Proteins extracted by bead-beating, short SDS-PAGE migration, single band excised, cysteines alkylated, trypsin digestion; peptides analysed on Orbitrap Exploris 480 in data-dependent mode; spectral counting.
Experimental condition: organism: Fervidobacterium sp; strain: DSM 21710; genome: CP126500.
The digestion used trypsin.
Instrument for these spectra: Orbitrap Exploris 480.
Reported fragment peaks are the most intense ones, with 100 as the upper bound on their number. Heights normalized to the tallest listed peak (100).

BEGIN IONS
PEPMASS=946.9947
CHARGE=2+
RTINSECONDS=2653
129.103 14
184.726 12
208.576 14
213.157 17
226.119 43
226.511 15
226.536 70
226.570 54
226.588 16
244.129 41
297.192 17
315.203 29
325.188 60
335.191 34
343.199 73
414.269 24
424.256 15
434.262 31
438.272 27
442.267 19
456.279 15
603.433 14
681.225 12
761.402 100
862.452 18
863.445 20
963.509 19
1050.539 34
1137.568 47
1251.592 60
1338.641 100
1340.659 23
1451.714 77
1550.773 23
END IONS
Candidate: VGSVVLSNSSTTPTEVSTK
ID confidence: 99%
Modifications: none
Theoretical neutral mass: 1891.9739 Da
Explained intensity: 73%
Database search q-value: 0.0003
From protein: Uncharacterized protein (JM64_05455, A0A172T3G0)
Protein positions: 100-118
Observed mass: 1891.975 Da
Residues the ladder does not order: V1-S3, P13-E15, S17-K19
Identified fragments: y3 +STK (335.19), y4 +V (434.26), y7 +PTE (761.40), y8 +T (862.45), y9 +T (963.51), y10 +S (1050.54), y11 +S (1137.57), y12 +N (1251.59), y13 +S (1338.64), y14 +L (1451.71), y15 +V (1550.77), b3 +VGS (244.13), b4 +V (343.20), b5 +V (442.27), b3-H2O (226.12), b4-H2O (325.19), b5-H2O (424.26), a2 (129.10), a4 (315.20), a5 (414.27)